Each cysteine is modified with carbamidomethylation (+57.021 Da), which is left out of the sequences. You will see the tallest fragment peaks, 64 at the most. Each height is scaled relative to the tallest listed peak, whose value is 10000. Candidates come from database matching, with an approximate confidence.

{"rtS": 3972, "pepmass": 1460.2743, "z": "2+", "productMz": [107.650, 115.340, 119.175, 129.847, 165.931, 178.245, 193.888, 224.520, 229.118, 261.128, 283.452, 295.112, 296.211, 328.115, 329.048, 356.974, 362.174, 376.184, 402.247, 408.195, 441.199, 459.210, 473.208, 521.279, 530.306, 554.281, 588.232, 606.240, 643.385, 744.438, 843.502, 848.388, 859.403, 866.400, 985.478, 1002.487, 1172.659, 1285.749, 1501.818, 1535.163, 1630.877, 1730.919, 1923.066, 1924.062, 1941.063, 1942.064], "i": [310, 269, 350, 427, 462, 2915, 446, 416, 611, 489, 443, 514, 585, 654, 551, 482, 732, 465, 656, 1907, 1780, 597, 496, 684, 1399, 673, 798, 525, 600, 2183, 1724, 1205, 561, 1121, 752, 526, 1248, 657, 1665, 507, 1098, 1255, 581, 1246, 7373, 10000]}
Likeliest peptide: IDETIM[Oxidation]FLPLTQSEISEIVTLQLNR
Probability: 99%
Error: +1.0 ppm | Share of listed intensity explained: 74% | Source protein: Chaperone protein ClpB (clpB, A0A2G9IGD8) | Protein positions: 762-786 | Measured neutral mass: 2918.534 Da
Ion assignments: 1942.064 y17 13C, 1941.063 y17, 744.438 y6, 408.195 internal-IM[Oxidation]F, 441.199 b4-H2O, 843.502 y7, 1501.818 y13, 530.306 y4, 1730.919 y15, 1172.659 y10, 1924.062 y17-NH3, 848.388 b7-H2O, 866.400 b7, 362.174 internal-TIM[Oxidation], 521.279 internal-IM[Oxidation]FL, 554.281 b5-H2O, 1285.749 y11, 402.247 y3, 229.118 b2, 643.385 y5, 459.210 b4, 1923.066 y17-H2O, 295.112 internal-M[Oxidation]F, 261.128 internal-IM[Oxidation]

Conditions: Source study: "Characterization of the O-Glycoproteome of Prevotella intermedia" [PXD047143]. Origin (species): Prevotella intermedia ATCC 25611 = DSM 20706. Conditions of this sample: strain: ATCC 25611. Digested with trypsin. Run on Orbitrap Fusion Lumos.